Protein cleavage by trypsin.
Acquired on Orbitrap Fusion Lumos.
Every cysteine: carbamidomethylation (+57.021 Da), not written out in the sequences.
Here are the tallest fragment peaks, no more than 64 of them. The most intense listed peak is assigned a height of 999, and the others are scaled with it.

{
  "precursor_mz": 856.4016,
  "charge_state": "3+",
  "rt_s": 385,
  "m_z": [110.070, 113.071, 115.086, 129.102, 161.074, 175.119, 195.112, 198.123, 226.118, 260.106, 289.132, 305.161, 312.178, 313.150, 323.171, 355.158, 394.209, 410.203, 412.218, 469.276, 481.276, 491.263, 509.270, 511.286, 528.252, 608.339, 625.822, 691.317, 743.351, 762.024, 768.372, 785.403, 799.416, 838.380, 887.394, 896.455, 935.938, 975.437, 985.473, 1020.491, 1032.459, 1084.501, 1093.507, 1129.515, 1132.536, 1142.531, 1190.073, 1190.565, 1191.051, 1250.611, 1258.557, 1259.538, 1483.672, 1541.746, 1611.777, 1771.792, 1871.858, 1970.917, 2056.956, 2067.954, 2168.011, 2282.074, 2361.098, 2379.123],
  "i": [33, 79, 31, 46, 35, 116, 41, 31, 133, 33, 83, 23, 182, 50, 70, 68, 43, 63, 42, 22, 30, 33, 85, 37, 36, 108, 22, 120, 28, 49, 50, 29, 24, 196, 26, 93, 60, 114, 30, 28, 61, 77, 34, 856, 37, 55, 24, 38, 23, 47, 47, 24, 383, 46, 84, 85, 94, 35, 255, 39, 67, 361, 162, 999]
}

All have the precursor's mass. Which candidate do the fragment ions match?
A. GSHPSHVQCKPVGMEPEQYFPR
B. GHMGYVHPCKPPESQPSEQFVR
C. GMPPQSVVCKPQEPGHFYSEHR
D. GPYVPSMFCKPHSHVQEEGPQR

C, namely GMPPQSVVCKPQEPGHFYSEHR.

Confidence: very high
Peak labels: 175.12 y1 +R; 312.18 y2 +H; 528.25 y4 +SE; 691.32 y5 +Y; 838.38 y6 +F; 975.44 y7 +H; 1032.46 y8 +G; 1129.52 y9 +P; 1258.56 y10 +E; 1483.67 y12 +PQ; 1611.78 y13 +K; 1771.79 y14 +C; 935.94 y15++ +V; 985.47 y16++ +V; 2056.96 y17 +S; 2282.07 y19 +PQ; 2379.12 y20 +P; 1190.07 y20++; 768.37 b14++; 1020.49 b18++; 2168.01 y18-NH3; 1084.50 y18-NH3++; 1132.54 y19-H2O++; 2361.10 y20-H2O; 161.07 a2; 195.11 int PP; 198.12 int PQ-CO; 226.12 int PQ; 260.11 int VC; 289.13 int CK; 313.15 int PQS; 323.17 int PPQ; 355.16 int PQE; 410.20 int PPQS; 412.22 int PQSV; 509.27 int PPQSV; 511.29 int PQSVV; 608.34 int PPQSVV; 110.07 Imm-H; 1190.57 y20++ isotope